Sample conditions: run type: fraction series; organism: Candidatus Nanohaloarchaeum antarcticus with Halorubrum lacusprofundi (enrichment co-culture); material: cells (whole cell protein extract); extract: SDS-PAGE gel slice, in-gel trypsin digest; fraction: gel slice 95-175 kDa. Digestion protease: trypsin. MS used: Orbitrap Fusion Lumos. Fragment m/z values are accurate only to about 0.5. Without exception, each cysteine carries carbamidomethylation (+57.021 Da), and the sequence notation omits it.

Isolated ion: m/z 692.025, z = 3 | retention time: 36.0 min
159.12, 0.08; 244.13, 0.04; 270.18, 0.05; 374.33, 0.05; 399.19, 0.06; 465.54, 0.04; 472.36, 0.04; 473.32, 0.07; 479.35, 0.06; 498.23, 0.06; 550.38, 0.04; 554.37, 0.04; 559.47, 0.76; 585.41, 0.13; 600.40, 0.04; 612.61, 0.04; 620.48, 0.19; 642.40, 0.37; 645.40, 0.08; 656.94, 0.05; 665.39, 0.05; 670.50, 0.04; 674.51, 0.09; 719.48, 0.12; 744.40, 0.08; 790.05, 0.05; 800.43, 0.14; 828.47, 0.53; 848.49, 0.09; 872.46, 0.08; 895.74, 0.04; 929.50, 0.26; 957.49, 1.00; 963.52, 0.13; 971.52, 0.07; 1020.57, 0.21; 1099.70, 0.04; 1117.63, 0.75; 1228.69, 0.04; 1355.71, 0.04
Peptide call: RLDSLGWEPGDEVFVQVK
How sure: firm
Mods: none
Theoretical neutral mass: 2073.0531 Da
Matched intensity: 85%
Fragment matches:
immonium W 159.12
b2 270.18
y3 374.33
b4 472.36
y4 473.32
b8^2 479.35
y10-H2O^2 550.38
y10^2 559.47
b5 585.41
y5 620.48
b6 642.40
y6 719.48
a7 800.43
b7 828.47
y7 848.49
a8 929.50
b8 957.49
y8 963.52
y9 1020.57
y10-H2O 1099.70
y10 1117.63
y11-H2O 1228.69
b12 1355.71